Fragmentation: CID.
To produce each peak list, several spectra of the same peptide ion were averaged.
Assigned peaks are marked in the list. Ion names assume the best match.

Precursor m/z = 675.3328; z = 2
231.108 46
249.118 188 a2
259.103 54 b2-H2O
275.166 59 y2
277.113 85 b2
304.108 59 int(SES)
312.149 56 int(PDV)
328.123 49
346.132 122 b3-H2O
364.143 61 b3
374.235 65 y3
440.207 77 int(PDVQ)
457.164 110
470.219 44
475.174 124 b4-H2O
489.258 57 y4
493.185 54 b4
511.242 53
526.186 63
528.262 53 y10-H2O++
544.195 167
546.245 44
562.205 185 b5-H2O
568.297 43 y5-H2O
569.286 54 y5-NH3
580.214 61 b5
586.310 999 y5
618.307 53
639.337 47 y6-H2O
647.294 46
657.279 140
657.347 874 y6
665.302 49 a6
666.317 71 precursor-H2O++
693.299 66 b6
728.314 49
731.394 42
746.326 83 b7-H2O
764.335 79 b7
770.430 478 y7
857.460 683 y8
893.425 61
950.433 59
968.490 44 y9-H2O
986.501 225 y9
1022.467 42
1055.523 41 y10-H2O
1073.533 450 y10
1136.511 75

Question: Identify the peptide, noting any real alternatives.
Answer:
#1 EFSESLAPDVQK (0.99)